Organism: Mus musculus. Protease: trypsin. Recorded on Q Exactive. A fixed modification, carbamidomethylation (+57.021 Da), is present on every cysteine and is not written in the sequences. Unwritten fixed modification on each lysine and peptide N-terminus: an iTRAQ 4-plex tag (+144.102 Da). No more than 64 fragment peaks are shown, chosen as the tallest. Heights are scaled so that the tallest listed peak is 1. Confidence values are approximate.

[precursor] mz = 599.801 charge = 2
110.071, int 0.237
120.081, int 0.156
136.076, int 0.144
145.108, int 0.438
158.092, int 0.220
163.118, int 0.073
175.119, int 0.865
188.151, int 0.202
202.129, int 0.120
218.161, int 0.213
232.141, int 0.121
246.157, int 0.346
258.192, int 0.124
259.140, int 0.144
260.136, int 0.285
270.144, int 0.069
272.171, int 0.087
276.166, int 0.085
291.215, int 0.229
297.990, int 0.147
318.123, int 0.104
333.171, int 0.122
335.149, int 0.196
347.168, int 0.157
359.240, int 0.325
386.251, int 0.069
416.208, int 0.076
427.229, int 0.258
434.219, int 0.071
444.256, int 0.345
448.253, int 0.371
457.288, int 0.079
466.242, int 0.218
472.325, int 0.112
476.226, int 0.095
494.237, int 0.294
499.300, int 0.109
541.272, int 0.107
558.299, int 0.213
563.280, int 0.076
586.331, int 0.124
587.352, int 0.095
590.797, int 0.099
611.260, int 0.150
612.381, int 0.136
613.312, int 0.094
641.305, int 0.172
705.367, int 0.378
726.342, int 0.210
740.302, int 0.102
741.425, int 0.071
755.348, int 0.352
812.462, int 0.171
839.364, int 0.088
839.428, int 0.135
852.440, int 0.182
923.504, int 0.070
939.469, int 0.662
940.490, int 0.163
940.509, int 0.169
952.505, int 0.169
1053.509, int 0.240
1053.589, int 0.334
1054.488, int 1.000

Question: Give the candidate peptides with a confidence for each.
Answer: DSFFNPATR
Confidence: 99%

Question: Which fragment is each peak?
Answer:
  175.119 y1
  939.469 y8
  145.108 cleaved tag
  705.367 y6
  755.348 b5
  444.256 y4
  494.237 b3
  260.136 b1
  427.229 y4-NH3
  158.092 y1-NH3
  466.242 a3
  558.299 y5
  852.440 y7
  641.305 b4
  347.168 b2
  120.081 imm(F)
  259.140 y2-NH3
  232.141 a1
  541.272 y5-NH3
  590.797 prec-H2O++
  476.226 b3-H2O
  613.312 a4
  276.166 y2
  270.144 int(PAT)

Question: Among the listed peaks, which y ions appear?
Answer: y1, y2, y4, y5, y6, y7 and y8.

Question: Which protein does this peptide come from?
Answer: Anoctamin-6 (Ano6, Q6P9J9), residues 201 to 209.